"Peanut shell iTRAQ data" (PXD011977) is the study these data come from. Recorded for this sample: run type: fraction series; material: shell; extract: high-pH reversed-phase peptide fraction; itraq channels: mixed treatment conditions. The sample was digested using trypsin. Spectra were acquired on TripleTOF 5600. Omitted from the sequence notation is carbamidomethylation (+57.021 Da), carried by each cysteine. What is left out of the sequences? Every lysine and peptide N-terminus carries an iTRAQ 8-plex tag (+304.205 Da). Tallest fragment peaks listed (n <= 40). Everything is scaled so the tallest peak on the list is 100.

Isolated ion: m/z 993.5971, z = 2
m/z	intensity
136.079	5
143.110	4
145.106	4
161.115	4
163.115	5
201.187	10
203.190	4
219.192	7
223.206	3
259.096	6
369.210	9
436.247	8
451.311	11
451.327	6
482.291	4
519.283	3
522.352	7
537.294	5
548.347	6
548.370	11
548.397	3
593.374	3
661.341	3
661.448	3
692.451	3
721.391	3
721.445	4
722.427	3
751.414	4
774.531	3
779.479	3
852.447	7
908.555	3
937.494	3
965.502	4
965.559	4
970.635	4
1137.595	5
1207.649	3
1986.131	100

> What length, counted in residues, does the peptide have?
Residues: 13.

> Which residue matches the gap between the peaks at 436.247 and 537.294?
Subtraction gives 101.047, which matches the residue mass of threonine (T) (101.048).

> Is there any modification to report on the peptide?
No, there is none to report.

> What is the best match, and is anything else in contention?
MTIAMLLESVAAK
P(correct): 0.99
Not ruled out: -

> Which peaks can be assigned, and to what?
436.247 b1, 451.311 y1, 519.283 b2-H2O, 522.352 y2, 537.294 b2, 593.374 y3, 692.451 y4, 779.479 y5, 852.447 b5, 1207.649 b8, 1986.131 precursor

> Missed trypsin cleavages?
None present.

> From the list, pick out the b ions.
b1, b2, b5 and b8.

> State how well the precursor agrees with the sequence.
Theoretical m/z = 993.5830, thus error = +14.2 ppm.